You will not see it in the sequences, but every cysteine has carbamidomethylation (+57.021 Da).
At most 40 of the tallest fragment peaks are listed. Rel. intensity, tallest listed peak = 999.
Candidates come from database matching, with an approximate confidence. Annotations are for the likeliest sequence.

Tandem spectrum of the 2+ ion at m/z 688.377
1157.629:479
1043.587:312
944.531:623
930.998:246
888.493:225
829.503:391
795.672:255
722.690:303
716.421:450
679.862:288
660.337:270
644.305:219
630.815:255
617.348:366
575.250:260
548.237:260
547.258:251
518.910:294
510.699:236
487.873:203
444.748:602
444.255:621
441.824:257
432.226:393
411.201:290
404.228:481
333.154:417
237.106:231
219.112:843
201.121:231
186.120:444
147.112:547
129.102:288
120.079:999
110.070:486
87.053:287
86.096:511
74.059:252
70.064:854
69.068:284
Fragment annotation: 86.096 imm L/I, 120.079 imm F, 129.102 y1-H2O, 147.112 y1, 219.112 b2, 333.154 b3, 404.228 a4, 432.226 b4, 547.258 b5, 617.348 y5, 660.337 b6, 679.862 p-NH3++, 716.421 y6, 829.503 y7, 944.531 y8, 1043.587 y9, 1157.629 y10
Top hit: FANVDIVDEIIK
Certainty: 0.99
Other possibilities: none in contention
Modified residues: none
Intensity explained: 51%
Cleavages seen: 7 of 11
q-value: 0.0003
Stretches of unproven order: F1-A2, D8-I11

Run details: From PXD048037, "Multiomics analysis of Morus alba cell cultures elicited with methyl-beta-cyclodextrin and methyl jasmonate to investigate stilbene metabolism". The sample was sourced from Morus alba. Sample conditions: material: suspension culture cells; extract: total protein, phenol extraction, tryptic digest. Cleavage enzyme: trypsin. Fragmentation was carried out by CID, with 6550 iFunnel Q-TOF LC/MS as the instrument.